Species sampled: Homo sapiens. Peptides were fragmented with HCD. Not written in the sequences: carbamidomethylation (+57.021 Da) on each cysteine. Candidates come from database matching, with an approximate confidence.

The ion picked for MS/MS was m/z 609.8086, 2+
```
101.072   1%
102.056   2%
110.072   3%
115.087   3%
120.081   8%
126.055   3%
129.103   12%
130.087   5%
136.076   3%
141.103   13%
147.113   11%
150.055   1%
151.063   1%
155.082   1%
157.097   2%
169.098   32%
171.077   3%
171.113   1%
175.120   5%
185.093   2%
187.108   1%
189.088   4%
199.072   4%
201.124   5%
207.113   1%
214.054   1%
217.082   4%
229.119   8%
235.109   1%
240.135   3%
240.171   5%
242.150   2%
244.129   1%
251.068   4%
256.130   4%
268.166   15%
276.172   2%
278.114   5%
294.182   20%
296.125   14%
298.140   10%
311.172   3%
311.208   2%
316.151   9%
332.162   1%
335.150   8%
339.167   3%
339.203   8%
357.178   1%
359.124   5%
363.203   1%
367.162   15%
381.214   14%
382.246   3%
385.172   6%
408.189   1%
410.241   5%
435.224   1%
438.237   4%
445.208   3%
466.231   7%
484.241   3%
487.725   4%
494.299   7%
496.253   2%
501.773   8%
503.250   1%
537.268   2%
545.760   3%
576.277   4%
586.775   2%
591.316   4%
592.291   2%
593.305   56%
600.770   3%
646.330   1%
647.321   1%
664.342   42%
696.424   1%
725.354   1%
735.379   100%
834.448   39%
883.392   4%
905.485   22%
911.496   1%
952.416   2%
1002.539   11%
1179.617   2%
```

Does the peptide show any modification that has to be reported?
None.

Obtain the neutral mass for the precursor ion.
It comes to 1217.603 Da, via (m/z − 1.00728) × 2.

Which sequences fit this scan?
* ESPAVAAPAYSR - 99%

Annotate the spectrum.
175.120 = y1, 496.253 = y4, 593.305 = y5, 664.342 = y6, 735.379 = y7, 834.448 = y8, 905.485 = y9, 1002.539 = y10, 501.773 = y10++, 217.082 = b2, 385.172 = b4, 484.241 = b5, 408.189 = y3-NH3, 576.277 = y5-NH3, 646.330 = y6-H2O, 647.321 = y6-NH3, 199.072 = b2-H2O, 296.125 = b3-H2O, 367.162 = b4-H2O, 466.231 = b5-H2O, 537.268 = b6-H2O, 102.056 = a1, 189.088 = a2, 357.178 = a4, 141.103 = int. PA-CO, 157.097 = int. SP-CO, 169.098 = int. PA, 171.113 = int. AV, 185.093 = int. SP, 207.113 = int. AY-CO, 235.109 = int. AY, 240.135 = int. AAP, 242.150 = int. AVA, 256.130 = int. SPA, 268.166 = int. PAV, 311.172 = int. AAPA, 332.162 = int. PAY, 339.203 = int. PAVA, 410.241 = int. PAVAA, 136.076 = immonium Y

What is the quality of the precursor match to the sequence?
That is an error of -1.2 ppm, since the calculated m/z is 609.8093.

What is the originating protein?
Heat shock protein beta-1 (HSPB1, P04792), residues 64 to 75.

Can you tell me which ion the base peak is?
Assignment for m/z 735.379: y7, i.e. the last 7 residues (AAPAYSR), charge 1+.

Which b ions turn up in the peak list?
b2, b4 and b5.